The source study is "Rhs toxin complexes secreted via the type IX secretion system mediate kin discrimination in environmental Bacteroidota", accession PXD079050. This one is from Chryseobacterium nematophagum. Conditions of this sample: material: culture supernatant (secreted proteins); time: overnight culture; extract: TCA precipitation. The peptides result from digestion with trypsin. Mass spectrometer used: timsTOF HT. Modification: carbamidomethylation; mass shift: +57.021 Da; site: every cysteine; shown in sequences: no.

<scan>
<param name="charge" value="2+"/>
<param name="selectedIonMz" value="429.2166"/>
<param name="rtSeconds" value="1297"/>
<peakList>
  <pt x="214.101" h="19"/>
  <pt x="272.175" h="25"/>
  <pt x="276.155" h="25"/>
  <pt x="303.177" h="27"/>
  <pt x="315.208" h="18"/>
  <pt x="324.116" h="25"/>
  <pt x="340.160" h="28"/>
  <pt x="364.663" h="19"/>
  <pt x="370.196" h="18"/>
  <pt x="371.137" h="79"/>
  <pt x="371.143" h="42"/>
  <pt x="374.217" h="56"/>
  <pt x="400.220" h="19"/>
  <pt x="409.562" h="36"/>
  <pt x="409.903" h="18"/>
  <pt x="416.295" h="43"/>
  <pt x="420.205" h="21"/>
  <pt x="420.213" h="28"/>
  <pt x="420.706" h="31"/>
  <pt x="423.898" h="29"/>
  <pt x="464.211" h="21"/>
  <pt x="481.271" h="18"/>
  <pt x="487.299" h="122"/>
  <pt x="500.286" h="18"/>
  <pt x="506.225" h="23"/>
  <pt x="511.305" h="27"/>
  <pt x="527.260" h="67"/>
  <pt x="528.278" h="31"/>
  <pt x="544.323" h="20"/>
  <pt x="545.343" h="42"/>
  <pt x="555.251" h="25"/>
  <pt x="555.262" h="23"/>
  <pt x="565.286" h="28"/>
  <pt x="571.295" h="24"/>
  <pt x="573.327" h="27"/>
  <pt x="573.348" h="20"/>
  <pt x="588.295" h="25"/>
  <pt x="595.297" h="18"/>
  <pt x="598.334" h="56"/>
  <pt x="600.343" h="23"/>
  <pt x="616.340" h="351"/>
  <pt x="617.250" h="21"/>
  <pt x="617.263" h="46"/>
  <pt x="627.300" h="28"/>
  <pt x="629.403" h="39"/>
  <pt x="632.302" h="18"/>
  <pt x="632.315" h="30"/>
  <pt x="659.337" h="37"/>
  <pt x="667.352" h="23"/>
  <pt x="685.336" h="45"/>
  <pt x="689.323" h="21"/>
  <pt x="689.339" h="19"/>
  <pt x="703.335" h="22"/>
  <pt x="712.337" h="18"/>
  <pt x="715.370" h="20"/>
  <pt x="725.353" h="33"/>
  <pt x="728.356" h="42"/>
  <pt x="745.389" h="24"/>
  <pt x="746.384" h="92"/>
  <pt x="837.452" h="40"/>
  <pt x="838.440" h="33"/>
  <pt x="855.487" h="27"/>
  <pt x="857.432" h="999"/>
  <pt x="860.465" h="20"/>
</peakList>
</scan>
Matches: not identified
Neutral mass: 856.419 Da